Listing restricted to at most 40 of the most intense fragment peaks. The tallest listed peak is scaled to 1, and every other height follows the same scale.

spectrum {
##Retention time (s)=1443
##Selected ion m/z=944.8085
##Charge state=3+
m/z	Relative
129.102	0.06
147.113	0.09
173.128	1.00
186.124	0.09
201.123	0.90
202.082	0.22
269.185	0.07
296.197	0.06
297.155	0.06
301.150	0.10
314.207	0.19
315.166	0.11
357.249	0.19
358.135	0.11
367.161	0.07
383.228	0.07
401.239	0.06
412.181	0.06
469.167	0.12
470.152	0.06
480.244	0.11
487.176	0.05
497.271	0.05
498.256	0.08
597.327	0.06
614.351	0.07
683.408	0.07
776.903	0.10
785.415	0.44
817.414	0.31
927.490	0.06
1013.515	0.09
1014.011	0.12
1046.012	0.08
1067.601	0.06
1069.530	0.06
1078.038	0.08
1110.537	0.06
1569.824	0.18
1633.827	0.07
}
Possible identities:
  SLLSNVEGDNAVPM(+15.99)QHNNRPTQPLKG: 60%
  another sequence or form: 40%
Precursor neutral mass: 2831.404 Da
Labelled peaks: a_2 173.128, y_2-H2O 186.124, b_2 201.123, SN internal 202.082, b_3-H2O 296.197, LSN-H2O internal 297.155, SNV internal 301.150, b_3 314.207, LSN internal 315.166, GDNA internal 358.135, b_4-H2O 383.228, b_4 401.239, b_5-H2O 497.271, b_5-NH3 498.256, b_6-NH3 597.327, b_6 614.351, y_14-CH4SO++ 785.415, y_14++ 817.414, y_14-CH4SO 1569.824, y_14 1633.827

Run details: Taxon: Homo sapiens. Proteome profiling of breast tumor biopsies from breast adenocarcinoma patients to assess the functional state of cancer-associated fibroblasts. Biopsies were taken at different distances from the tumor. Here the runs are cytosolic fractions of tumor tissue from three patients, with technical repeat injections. Sample details: material: breast tumor biopsy tissue; clinical group: breast adenocarcinoma. The fragmentation method was HCD.